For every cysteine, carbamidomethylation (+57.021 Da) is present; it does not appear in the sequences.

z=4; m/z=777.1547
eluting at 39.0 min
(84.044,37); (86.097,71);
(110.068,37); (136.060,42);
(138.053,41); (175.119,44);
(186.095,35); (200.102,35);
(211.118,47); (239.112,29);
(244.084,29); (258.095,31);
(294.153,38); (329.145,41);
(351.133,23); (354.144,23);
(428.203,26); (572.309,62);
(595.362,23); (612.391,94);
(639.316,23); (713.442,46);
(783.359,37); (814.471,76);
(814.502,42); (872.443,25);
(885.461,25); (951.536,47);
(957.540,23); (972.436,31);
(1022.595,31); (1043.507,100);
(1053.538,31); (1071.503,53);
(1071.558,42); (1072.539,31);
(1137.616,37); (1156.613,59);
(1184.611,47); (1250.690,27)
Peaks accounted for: 175.12 y1; 612.39 y5; 713.44 y6; 814.47 y7; 951.54 y8; 1022.60 y9; 1137.62 y10; 1250.69 y11; 1053.54 y19²⁺; 200.10 b2; 329.15 b3; 428.20 b4; 1071.50 b10; 1184.61 b11; 595.36 y5-NH3; 1043.51 a10; 211.12 int. HT-CO; 239.11 int. HT; 84.04 imm. E-H2O; 86.10 imm. L/I
Assignment: AQEVAREESAIQQENATIDAHTTPLINR, high, 99%
Formula: C129H213N41O48
Error: +13.2 ppm
Bond coverage: 14 of 27
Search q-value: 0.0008

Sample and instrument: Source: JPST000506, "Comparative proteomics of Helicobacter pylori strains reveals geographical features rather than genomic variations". Conditions of this sample: organism: Helicobacter pylori. Enzyme: trypsin.